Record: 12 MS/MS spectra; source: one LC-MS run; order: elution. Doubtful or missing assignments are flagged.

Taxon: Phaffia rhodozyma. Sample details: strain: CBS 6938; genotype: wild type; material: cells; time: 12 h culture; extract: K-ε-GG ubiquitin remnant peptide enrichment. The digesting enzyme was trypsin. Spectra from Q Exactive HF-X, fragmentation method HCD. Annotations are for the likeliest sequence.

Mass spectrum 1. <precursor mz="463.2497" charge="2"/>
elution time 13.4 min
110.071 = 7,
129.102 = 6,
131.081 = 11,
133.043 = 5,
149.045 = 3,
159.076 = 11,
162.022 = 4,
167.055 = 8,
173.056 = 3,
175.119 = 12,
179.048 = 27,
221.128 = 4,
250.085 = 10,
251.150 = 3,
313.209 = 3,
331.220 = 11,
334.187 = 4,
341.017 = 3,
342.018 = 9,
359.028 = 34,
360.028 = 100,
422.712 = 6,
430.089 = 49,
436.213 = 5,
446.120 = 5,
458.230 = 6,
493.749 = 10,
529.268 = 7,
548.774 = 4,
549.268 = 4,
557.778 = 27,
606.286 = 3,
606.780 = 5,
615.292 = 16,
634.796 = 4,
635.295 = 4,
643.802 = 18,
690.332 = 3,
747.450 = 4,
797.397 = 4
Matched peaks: 110.07 [imm(H)], 133.04 [imm(C(cam))], 179.05 [y1], 250.09 [y2], 747.45 [b7], 797.40 [y7]
Match: KPVHLTAC[Carbamidomethyl] (tentative)

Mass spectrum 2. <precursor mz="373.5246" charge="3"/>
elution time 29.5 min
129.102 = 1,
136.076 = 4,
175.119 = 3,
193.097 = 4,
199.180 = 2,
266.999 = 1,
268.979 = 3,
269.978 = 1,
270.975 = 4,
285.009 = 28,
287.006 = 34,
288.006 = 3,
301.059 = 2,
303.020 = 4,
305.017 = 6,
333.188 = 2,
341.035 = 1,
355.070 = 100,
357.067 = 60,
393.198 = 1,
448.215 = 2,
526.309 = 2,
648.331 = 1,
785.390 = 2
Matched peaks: 136.08 [imm(Y)], 175.12 [y1], 393.20 [y7 2+], 526.31 [y4], 785.39 [y7]
Match: IGYGSN[Deamidated]HLTR (tentative)

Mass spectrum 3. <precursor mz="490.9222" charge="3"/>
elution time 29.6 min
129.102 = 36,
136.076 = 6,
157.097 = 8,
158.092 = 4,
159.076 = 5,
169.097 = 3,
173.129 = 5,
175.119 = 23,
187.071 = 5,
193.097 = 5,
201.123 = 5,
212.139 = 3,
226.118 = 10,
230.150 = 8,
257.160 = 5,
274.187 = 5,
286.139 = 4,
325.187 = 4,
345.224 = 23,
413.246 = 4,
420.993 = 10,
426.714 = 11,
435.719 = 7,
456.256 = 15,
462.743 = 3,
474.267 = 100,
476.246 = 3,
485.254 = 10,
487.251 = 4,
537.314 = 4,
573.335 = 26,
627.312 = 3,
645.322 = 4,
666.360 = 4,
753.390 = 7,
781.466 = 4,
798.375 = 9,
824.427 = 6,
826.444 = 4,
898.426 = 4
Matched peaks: 158.09 [y1-NH3], 159.08 [int(GT)], 175.12 [y1], 187.07 [int(GE)], 212.14 [b2-H2O], 230.15 [b2], 257.16 [y2-NH3], 274.19 [y2], 345.22 [y3], 456.26 [y4-H2O], 474.27 [y4], 487.25 [b5], 573.34 [y5], 627.31 [b7-H2O], 645.32 [b7], 826.44 [y8], 898.43 [b10]
Match: TKGEAGTGN[Ammonia-loss]VVEAVR (fair)

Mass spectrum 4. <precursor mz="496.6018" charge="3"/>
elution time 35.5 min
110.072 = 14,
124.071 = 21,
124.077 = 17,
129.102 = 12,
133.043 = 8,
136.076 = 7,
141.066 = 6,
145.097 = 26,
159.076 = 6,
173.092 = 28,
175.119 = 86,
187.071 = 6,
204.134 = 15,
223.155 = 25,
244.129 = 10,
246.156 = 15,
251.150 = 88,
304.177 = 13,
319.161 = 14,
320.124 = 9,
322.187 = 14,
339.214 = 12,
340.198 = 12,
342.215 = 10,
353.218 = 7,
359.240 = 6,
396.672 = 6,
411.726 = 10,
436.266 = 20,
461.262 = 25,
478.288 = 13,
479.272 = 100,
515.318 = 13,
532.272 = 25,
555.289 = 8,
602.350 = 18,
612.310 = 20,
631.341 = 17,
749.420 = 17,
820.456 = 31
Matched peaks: 129.10 [y1-H2O], 159.08 [a2], 187.07 [b2], 204.13 [y2], 319.16 [y3], 532.27 [y5], 631.34 [y6]
Match: ADVK[GG]GGTLVNVDGK with an M+1 precursor (good)

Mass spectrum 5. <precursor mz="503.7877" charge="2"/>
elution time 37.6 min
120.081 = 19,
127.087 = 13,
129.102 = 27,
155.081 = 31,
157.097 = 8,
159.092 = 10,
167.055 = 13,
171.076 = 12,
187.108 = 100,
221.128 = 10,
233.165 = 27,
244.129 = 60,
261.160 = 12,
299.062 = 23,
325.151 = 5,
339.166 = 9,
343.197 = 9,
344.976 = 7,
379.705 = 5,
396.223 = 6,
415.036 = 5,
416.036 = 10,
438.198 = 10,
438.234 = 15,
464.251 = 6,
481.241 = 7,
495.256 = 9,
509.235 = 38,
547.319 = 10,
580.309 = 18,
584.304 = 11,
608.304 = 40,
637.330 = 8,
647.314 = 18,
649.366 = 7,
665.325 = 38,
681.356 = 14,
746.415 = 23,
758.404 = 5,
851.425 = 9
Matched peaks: 120.08 [imm(F)], 129.10 [y1-H2O], 233.17 [a2], 261.16 [b2], 547.32 [y4], 746.42 [y6]
Match: FLAQSAK[GG]K (speculative)

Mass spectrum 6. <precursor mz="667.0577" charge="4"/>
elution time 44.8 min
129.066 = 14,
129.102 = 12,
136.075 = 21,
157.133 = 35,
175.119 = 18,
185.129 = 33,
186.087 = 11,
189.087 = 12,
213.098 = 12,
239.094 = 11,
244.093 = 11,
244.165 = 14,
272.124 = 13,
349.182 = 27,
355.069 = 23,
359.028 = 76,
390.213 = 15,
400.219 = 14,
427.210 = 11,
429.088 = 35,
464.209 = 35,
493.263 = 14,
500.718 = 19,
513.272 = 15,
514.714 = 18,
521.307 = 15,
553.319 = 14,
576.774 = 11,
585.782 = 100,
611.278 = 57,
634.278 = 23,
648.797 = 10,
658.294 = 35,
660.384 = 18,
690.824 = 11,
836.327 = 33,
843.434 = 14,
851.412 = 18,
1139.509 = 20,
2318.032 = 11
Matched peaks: 129.07 [b2], 136.08 [imm(Y)], 175.12 [y1], 244.09 [b3], 349.18 [y3], 400.22 [int(GTLQ)], 427.21 [y6 2+], 464.21 [y4], 514.71 [b9 2+], 611.28 [y5], 690.82 [y11 2+], 1139.51 [y9]
Match: AGDTVHM[Oxidation]HYVGTLQN[Deamidated]GNK[GG]FDSSR (fair); else AGDTVHM[Oxidation]HYVGTLQNGN[Deamidated]K[GG]FDSSR (speculative)

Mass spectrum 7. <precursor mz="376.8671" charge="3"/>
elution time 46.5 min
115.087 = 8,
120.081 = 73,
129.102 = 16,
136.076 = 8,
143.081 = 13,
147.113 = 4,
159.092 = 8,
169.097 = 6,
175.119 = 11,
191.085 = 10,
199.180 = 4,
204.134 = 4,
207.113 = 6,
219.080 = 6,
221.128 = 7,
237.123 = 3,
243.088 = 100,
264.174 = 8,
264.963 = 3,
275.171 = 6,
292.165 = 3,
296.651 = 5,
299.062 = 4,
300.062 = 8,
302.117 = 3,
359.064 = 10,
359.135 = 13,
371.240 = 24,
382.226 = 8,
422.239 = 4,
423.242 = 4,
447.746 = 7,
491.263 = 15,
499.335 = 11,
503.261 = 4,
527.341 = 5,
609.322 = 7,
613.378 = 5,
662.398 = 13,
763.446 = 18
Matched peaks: 120.08 [imm(F)], 136.08 [imm(Y)], 175.12 [y1], 191.09 [int(SM-CO)], 207.11 [a2], 219.08 [int(SM)], 292.17 [int(YK)], 371.24 [y3], 382.23 [y6 2+], 447.75 [y7 2+], 491.26 [y8 2+], 499.34 [y4], 662.40 [y5], 763.45 [y6]
Match: FSMTYKPVR (firm)
Specificity: one end was not made by the enzyme

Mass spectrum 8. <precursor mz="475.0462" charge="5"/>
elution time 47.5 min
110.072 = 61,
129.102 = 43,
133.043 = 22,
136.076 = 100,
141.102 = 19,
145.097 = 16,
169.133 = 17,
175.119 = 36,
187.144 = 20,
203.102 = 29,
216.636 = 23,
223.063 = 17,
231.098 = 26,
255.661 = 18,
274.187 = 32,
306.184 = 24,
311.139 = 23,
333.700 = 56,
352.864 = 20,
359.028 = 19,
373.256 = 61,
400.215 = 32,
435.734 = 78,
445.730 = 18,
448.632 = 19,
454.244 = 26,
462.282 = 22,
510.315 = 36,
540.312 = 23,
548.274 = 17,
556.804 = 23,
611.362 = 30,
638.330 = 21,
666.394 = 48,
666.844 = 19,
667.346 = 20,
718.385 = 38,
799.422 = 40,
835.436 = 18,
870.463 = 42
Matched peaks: 110.07 [imm(H)], 133.04 [imm(C(cam))], 136.08 [imm(Y)], 175.12 [y1], 255.66 [y4 2+], 274.19 [y2], 306.18 [y5 2+], 373.26 [y3], 400.22 [y7 2+], 435.73 [y8 2+], 445.73 [b8-NH3 2+], 454.24 [b8 2+], 462.28 [b4], 510.32 [y4], 548.27 [b10 2+], 556.80 [y9 2+], 611.36 [y5], 638.33 [y10 2+], 666.84 [y11 2+], 667.35 [y11 2+ isotope], 799.42 [y7], 870.46 [y8]
Match: KPVHLTAC[Carbamidomethyl]MGYK[GG]AGMTHVVR with an M+1 precursor (firm)

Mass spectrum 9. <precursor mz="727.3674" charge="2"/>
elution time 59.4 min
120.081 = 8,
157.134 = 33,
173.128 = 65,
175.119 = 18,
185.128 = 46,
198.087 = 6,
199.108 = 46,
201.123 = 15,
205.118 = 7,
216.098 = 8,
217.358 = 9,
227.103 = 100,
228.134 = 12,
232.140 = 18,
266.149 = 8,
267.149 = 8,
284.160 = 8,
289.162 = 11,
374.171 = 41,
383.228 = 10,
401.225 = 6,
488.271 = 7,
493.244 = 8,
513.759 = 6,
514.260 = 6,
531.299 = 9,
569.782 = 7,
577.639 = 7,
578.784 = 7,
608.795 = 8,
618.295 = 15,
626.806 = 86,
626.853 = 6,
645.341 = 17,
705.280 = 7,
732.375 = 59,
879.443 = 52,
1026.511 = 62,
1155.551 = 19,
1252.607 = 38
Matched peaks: 120.08 [imm(F)], 173.13 [a2], 175.12 [y1], 199.11 [int(PE-CO)], 201.12 [b2], 227.10 [int(PE)], 289.16 [y2], 374.17 [int(PEF)], 513.76 [y7 2+], 514.26 [y7 2+ isotope], 531.30 [y3], 618.30 [y9-NH3 2+], 626.81 [y9 2+], 645.34 [y4], 732.38 [y5], 879.44 [y6], 1026.51 [y7], 1155.55 [y8], 1252.61 [y9]
Match: SIPEFFSNK[GG]NR with an M+1 precursor (firm)

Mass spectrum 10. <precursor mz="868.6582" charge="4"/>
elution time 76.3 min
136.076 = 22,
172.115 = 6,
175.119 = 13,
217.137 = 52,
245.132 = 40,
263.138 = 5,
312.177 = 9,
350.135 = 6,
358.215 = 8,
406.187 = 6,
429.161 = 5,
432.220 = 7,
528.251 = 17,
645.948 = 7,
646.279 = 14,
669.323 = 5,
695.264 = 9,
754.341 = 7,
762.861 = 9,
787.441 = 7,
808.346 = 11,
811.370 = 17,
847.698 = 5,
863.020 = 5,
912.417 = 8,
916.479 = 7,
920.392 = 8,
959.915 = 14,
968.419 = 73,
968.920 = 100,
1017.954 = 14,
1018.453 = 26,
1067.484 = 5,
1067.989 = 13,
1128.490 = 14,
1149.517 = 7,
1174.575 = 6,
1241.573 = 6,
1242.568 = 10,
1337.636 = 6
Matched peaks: 136.08 [imm(Y)], 175.12 [y1], 217.14 [a2], 245.13 [b2], 263.14 [int(YV)], 312.18 [y2], 350.14 [int(DAY)], 358.22 [b3], 406.19 [y7 2+], 429.16 [int(PSED)], 528.25 [y4], 645.95 [y17 3+], 646.28 [y17 3+ isotope], 669.32 [b11 2+], 695.26 [int(PSEDEH)], 754.34 [y13 2+], 811.37 [y7], 912.42 [y8], 968.42 [y17 2+], 968.92 [y17 2+ isotope], 1017.95 [y18 2+], 1018.45 [y18 2+ isotope], 1067.48 [y19 2+], 1067.99 [y19 2+ isotope], 1128.49 [y10], 1174.58 [b10], 1241.57 [y11], 1242.57 [y11 isotope], 1337.64 [b11]
Match: MLISDSK[GG]VDAYVVPSEDEHLSETPADSEHR with an M+1 precursor (good)

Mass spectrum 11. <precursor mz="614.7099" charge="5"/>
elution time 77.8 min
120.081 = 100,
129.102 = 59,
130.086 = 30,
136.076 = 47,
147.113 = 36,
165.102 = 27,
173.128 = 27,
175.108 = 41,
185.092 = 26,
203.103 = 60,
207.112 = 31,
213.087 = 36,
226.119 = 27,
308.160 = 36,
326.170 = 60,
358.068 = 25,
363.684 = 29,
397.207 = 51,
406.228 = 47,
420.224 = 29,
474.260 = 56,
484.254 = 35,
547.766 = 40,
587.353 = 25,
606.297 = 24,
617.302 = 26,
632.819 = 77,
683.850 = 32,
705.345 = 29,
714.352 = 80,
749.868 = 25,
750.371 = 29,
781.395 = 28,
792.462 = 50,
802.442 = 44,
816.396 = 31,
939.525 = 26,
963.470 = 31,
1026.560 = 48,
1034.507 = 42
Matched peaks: 120.08 [imm(F)], 129.10 [y1-H2O], 130.09 [y1-NH3], 147.11 [y1], 363.68 [b6 2+], 420.22 [b7 2+], 484.25 [b8 2+], 617.30 [y5], 705.35 [b13 2+], 781.40 [y13 2+], 816.40 [y7], 963.47 [y8], 1034.51 [y9]
Match: KAHLM[Oxidation]EIQVN[Deamidated]GGNVADK[GG]VAFAQGHFEK (fair); else KAHLM[Oxidation]EIQVNGGN[Deamidated]VADK[GG]VAFAQGHFEK (speculative)

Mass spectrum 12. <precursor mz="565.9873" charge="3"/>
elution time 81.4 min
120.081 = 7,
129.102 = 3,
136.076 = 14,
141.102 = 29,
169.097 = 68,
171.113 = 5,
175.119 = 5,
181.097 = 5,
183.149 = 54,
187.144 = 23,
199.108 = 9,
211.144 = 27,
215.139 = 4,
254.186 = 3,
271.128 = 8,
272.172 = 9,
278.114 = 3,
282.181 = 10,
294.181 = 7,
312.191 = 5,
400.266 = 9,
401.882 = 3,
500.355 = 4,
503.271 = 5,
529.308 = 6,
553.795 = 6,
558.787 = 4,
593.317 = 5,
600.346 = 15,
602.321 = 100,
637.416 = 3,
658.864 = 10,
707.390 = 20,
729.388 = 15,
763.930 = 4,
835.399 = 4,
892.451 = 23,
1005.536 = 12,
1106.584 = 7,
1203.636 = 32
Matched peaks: 136.08 [imm(Y)], 141.10 [a2], 169.10 [b2], 171.11 [int(PT-CO)], 175.12 [y1], 181.10 [int(PT-H2O)], 183.15 [int(PI-CO)], 187.14 [int(TL-CO)], 199.11 [int(PT)], 211.14 [int(PI)], 215.14 [int(TL)], 254.19 [a3], 272.17 [y2], 282.18 [b3], 294.18 [int(LPT-H2O)], 312.19 [int(LPT)], 400.27 [y3], 503.27 [y8 2+], 529.31 [y4], 553.80 [y9 2+], 593.32 [y10-H2O 2+], 600.35 [y5], 602.32 [y10 2+], 658.86 [y11 2+], 707.39 [y12 2+], 729.39 [y6], 763.93 [y13 2+], 892.45 [y7], 1005.54 [y8], 1106.58 [y9], 1203.64 [y10]
Match: APIPLPTLYEAEKPR with an M+1 precursor (firm)